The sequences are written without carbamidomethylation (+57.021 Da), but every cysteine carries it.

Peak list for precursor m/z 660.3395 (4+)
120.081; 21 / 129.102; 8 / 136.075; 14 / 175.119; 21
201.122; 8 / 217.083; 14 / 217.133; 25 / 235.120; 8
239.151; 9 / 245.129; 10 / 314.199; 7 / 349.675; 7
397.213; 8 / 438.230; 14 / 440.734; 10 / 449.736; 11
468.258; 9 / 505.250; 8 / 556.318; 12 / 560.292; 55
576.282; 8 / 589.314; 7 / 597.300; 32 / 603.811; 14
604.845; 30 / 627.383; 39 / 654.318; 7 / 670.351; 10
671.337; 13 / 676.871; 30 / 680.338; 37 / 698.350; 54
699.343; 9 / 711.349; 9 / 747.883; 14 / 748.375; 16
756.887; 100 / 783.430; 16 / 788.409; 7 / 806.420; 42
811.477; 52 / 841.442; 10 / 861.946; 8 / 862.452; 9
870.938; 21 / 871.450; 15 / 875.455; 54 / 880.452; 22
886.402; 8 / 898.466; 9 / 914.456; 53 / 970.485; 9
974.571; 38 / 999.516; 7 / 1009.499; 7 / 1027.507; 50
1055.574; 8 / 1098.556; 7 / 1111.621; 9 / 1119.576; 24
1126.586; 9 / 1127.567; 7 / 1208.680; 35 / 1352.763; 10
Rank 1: VRPDETLSEVCGSPHYLAPELLR, probability 99%
Molecular formula: C115H184N32O37S; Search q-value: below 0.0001; Taxon: Toxoplasma gondii; Observed mass: 2637.329 Da; Order taken from the database: V1-D4, G12-S13, Y16-A18, P19-L22
Ion assignments: {"175.12": "y(1)+", "627.38": "y(5)+", "314.20": "y(5)++", "974.57": "y(8)+", "1111.62": "y(9)+", "556.32": "y(9)++", "1208.68": "y(10)+", "604.85": "y(10)++", "676.87": "y(12)++", "756.89": "y(13)++", "806.42": "y(14)++", "870.94": "y(15)++", "914.46": "y(16)++", "468.26": "b(4)+", "597.30": "b(5)+", "698.35": "b(6)+", "349.68": "b(6)++", "898.47": "b(8)+", "449.74": "b(8)++", "1027.51": "b(9)+", "1126.59": "b(10)+", "747.88": "y(13)-H2O++", "748.38": "y(13)-NH3++", "239.15": "b(2)-NH3+", "120.08": "b(2)-NH3++", "680.34": "b(6)-H2O+", "397.21": "b(7)-H2O++", "880.45": "b(8)-H2O+", "440.73": "b(8)-H2O++", "1009.50": "b(9)-H2O+", "505.25": "b(9)-H2O++", "670.35": "a(6)+", "999.52": "a(9)+", "201.12": "int. LS", "217.08": "int. SE", "235.12": "int. PH", "136.08": "immonium Y"}

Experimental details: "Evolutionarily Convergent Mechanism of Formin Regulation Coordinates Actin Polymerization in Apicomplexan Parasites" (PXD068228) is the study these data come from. The analysed material came from Toxoplasma gondii ME49. The digesting enzyme was trypsin. Instrument: Orbitrap Eclipse.